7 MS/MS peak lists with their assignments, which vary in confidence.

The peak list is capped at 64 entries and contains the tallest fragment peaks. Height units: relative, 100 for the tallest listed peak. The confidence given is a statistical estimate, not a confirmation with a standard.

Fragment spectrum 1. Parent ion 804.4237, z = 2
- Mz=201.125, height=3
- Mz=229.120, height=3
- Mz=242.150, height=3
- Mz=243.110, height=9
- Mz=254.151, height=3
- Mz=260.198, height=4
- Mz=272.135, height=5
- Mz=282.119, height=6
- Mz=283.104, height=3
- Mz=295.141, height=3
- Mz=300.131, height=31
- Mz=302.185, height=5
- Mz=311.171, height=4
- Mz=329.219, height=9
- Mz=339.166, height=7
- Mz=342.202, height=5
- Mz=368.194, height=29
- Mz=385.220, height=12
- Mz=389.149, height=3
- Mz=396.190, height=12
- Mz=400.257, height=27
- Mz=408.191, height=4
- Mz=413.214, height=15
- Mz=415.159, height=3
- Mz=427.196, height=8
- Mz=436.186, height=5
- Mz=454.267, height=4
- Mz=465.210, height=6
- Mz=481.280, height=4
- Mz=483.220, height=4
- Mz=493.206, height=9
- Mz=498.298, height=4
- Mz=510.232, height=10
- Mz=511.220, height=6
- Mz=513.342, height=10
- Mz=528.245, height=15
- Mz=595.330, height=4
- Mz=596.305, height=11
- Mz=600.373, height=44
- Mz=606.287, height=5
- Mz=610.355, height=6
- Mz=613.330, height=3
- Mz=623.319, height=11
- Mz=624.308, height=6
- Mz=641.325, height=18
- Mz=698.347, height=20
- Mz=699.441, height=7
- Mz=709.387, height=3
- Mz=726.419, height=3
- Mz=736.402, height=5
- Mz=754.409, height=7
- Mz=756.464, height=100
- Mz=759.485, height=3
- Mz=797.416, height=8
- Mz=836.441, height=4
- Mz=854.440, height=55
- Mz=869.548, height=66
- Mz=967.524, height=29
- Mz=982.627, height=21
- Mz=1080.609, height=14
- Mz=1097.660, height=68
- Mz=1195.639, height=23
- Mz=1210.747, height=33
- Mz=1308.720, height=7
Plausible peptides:
#1 GGGQLDLLGVSLAS(ph)LK, probability 99%
PTMs: phosphorylation on S14 | Elemental formula: C67H119N18O25P | Calculated mass: 1606.8331 Da | Error: -0.2 ppm | Species: Homo sapiens
Peak annotations: 201.125 -> internal SL, 229.120 -> internal LD, 242.150 -> internal QL, 243.110 -> internal GGQ, 260.198 -> y2, 272.135 -> a4, 282.119 -> b4-18, 283.104 -> b4-17, 300.131 -> b4, 329.219 -> y3-98, 342.202 -> internal LDL, 385.220 -> a5, 396.190 -> b5-17, 400.257 -> y4-98, 413.214 -> b5, 427.196 -> y3, 465.210 -> internal LAS(ph)L, 510.232 -> b6-18, 511.220 -> b6-17, 513.342 -> y5-98, 528.245 -> b6, 600.373 -> y6-98, 613.330 -> a7, 623.319 -> b7-18, 624.308 -> b7-17, 641.325 -> b7, 698.347 -> y6, 699.441 -> y7-98, 726.419 -> a8, 736.402 -> b8-18, 754.409 -> b8, 756.464 -> y8-98, 797.416 -> y7, 836.441 -> y8-18, 854.440 -> y8, 869.548 -> y9-98, 967.524 -> y9, 982.627 -> y10-98, 1080.609 -> y10, 1097.660 -> y11-98, 1195.639 -> y11, 1210.747 -> y12-98, 1308.720 -> y12

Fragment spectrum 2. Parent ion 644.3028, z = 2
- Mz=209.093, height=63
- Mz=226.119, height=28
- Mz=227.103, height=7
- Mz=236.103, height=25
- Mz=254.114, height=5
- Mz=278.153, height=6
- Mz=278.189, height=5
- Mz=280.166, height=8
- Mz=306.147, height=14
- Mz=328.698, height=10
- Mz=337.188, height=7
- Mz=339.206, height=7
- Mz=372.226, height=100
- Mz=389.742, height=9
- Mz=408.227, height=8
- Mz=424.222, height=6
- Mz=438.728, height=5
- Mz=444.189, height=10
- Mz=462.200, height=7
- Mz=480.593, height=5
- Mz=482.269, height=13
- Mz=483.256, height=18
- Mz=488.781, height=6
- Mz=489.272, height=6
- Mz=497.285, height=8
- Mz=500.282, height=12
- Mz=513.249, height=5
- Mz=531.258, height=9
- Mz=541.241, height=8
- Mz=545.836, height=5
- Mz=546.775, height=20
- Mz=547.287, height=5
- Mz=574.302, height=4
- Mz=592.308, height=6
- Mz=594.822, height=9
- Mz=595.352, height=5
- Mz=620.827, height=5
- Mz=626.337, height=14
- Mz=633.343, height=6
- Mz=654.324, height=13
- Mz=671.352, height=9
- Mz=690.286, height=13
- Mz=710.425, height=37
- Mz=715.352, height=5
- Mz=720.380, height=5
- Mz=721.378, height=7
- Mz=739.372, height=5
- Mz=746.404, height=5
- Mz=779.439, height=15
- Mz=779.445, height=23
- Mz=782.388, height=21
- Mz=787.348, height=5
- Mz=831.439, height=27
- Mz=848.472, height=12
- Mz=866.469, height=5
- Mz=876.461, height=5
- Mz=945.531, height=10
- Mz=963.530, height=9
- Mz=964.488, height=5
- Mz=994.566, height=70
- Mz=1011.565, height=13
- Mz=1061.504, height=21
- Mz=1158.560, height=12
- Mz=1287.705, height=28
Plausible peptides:
#1 EPPSS(ph)PLQPQK, probability 95%
PTMs: phosphorylation on S5 | Elemental formula: C53H87N14O21P | Calculated mass: 1286.5908 Da | Error: +0.2 ppm | Species: Homo sapiens
Peak annotations: 209.093 -> b2-18, 227.103 -> b2, 306.147 -> b3-18, 339.206 -> internal PLQ, 372.226 -> y3, 482.269 -> y9-98(2+), 483.256 -> y4-17, 500.282 -> y4, 531.258 -> y9(2+), 690.286 -> internal PSS(ph)PLQ, 710.425 -> y6, 779.439 -> y7-98, 866.469 -> y8-98, 963.530 -> y9-98, 1061.504 -> y9, 1158.560 -> y10

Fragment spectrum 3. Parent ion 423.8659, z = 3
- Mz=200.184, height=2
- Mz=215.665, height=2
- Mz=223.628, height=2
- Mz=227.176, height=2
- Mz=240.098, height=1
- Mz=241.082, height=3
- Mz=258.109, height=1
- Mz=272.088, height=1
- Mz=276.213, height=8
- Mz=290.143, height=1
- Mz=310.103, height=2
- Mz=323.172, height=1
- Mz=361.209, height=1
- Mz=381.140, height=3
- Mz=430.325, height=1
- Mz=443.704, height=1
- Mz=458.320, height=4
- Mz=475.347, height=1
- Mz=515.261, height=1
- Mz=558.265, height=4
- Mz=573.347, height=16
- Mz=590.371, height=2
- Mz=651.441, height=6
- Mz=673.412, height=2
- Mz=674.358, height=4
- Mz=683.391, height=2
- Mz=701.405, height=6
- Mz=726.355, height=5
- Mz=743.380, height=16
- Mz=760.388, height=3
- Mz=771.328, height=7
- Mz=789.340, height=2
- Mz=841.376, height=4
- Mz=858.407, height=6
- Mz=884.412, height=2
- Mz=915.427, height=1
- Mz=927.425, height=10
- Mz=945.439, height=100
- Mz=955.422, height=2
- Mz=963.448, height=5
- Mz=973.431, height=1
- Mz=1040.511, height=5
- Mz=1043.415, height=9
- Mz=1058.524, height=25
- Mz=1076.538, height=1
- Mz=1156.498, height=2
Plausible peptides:
#1 LISDS(ph)VERDR, probability 80%
#2 LIS(ph)DSVERDR, probability 15%
The site of the modification is ambiguous.
Species: Homo sapiens
Peak annotations (best match): 223.628 -> y3(2+), 227.176 -> b2, 290.143 -> y2, 558.265 -> y4-17, 674.358 -> y5, 743.380 -> y6-98, 858.407 -> y7-98, 945.439 -> y8-98, 1043.415 -> y8, 1058.524 -> y9-98, 1156.498 -> y9

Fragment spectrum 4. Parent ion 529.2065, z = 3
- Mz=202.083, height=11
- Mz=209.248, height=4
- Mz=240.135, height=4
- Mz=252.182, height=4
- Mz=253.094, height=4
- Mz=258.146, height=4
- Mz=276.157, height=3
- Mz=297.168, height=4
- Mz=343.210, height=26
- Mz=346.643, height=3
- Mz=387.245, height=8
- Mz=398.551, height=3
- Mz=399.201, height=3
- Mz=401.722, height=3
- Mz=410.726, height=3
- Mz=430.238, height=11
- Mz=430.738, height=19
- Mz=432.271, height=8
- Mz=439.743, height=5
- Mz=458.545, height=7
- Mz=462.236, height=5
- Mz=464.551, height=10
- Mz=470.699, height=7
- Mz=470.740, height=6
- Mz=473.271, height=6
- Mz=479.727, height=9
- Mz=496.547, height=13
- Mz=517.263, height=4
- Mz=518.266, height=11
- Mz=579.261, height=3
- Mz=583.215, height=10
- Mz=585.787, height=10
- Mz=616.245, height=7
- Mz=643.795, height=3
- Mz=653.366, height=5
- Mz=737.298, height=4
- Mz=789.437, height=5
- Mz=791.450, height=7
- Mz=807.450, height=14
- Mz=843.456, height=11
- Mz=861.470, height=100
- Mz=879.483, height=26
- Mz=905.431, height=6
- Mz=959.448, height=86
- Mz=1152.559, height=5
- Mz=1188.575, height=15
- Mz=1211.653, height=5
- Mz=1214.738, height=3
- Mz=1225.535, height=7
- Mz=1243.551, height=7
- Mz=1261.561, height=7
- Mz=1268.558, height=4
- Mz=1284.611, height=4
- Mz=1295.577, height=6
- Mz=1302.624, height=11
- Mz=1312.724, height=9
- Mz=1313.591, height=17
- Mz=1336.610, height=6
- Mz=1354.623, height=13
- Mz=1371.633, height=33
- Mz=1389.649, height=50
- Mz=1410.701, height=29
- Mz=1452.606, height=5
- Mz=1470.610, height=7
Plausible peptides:
#1 SNEHDHS(ph)KS(ph)KEK, probability 90%
PTMs: phosphorylation on S7 and phosphorylation on S9 | Elemental formula: C57H94N20O29P2 | Calculated mass: 1584.5971 Da | Error: +0.4 ppm | Species: Homo sapiens
Peak annotations: 202.083 -> b2, 258.146 -> y2-18, 276.157 -> y2, 473.271 -> y4-98, 496.547 -> prec-98(3+), 579.261 -> y9-98(2+), 583.215 -> b5, 905.431 -> y7-98

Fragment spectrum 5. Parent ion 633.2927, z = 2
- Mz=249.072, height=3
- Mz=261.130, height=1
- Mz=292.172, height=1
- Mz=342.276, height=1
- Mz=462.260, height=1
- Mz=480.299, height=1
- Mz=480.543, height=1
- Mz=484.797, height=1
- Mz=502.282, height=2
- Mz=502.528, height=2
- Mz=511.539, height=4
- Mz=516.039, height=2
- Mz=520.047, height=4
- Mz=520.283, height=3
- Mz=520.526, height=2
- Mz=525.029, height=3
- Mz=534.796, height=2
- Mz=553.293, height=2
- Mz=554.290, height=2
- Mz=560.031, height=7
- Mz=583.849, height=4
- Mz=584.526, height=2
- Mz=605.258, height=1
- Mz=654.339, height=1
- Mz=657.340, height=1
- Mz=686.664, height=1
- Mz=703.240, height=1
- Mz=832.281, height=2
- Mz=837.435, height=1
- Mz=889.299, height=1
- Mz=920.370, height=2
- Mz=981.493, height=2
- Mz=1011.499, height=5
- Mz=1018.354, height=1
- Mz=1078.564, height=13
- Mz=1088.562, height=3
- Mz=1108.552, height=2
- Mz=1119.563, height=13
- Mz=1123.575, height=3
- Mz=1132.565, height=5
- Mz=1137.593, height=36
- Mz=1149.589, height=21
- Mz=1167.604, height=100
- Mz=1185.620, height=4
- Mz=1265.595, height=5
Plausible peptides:
#1 RPTPTFHS(ph)SR, probability 40%
#2 RPTPTFHSS(ph)R, probability 20%
The site of the modification is ambiguous.
Peak annotations (best match): 837.435 -> b7, 1011.499 -> y9-98

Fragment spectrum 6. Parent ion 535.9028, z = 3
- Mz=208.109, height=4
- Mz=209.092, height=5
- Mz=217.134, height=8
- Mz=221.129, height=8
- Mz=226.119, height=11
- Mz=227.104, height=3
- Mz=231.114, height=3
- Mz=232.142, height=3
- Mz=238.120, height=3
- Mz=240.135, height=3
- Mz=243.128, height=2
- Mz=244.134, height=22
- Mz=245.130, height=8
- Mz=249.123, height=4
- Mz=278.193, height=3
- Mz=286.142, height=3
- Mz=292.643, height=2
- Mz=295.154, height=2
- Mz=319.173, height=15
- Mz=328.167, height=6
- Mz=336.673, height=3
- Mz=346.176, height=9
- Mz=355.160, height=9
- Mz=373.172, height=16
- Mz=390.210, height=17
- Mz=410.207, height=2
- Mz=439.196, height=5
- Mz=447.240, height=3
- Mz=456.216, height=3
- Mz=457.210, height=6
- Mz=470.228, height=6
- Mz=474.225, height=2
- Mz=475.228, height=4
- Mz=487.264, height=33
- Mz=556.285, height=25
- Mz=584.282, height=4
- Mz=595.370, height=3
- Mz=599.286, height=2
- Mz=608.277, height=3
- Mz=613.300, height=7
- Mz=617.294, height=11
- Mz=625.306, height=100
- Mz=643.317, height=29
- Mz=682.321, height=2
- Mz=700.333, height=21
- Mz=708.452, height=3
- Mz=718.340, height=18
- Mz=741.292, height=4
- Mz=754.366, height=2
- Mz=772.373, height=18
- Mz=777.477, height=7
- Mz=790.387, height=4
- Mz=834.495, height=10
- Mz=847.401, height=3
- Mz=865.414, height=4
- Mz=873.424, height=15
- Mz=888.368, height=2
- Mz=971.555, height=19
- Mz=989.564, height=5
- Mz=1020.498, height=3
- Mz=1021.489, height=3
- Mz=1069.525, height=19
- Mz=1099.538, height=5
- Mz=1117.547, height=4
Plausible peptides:
#1 DKEPFTFSS(ph)PASGR, probability 95%
PTMs: phosphorylation on S9 | Elemental formula: C67H101N18O26P | Calculated mass: 1604.6872 Da | Error: -0.4 ppm | Species: Homo sapiens
Peak annotations: 217.134 -> internal PF-28, 221.129 -> internal FT-28, 226.119 -> b2-18, 227.104 -> b2-17, 231.114 -> internal FT-18, 232.142 -> y2, 244.134 -> b2, 245.130 -> internal PF, 249.123 -> internal FT, 319.173 -> y3, 328.167 -> internal PFT-18, 346.176 -> internal PFT, 355.160 -> b3-18, 373.172 -> b3, 390.210 -> y4, 470.228 -> b4, 487.264 -> y5, 556.285 -> y6-98, 599.286 -> b5-18, 617.294 -> b5, 643.317 -> y7-98, 700.333 -> b6-18, 718.340 -> b6, 741.292 -> y7, 790.387 -> y8-98, 847.401 -> b7-18, 865.414 -> b7, 888.368 -> y8

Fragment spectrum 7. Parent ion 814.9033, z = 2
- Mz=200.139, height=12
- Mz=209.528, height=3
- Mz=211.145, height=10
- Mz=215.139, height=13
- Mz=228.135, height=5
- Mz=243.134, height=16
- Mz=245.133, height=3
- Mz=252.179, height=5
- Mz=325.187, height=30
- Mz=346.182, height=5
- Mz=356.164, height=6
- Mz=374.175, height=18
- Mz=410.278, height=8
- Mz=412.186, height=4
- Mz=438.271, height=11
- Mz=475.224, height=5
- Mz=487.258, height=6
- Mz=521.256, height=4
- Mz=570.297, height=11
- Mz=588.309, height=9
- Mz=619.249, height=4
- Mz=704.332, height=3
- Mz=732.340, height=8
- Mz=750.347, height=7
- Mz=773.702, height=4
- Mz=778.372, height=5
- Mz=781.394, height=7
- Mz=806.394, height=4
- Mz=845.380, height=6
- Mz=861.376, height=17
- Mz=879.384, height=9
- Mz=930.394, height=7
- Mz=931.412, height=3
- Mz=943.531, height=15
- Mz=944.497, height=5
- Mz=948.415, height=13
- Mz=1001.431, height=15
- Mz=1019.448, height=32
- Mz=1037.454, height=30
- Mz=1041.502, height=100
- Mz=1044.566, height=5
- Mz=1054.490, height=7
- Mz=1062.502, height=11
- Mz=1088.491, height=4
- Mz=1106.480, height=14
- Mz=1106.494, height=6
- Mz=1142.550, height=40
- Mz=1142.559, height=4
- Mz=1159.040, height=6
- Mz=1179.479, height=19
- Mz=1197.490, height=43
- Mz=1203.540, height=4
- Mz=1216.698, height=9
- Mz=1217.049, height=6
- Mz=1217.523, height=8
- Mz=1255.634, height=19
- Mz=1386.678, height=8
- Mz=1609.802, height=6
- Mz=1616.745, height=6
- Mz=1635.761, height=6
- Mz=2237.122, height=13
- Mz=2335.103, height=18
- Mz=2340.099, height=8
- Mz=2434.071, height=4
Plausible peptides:
#1 EIMLTPVTVAYS(ph)PK, probability 75%
#2 EIMLTPVT(ph)VAYSPK, probability 5%
#3 EIMLTPVTVAY(ph)SPK, probability 5%
The site of the modification is ambiguous.
Species: Homo sapiens
Peak annotations (best match): 215.139 -> a2, 243.134 -> b2, 346.182 -> a3, 356.164 -> b3-18, 374.175 -> b3, 487.258 -> b4, 521.256 -> y9(2+), 570.297 -> b5-18, 588.309 -> b5, 806.394 -> prec-17(2+), 845.380 -> y7, 943.531 -> y9-98, 1041.502 -> y9, 1044.566 -> y10-98, 1142.550 -> y10, 1255.634 -> y11, 1386.678 -> y12

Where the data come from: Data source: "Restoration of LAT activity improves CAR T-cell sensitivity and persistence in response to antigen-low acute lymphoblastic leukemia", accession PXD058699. The sample originates from Homo sapiens. Peptides were generated by digestion with trypsin. Instrument: Q Exactive HF-X. Where isotope peaks gave a fragment's charge, it was converted to its singly charged m/z.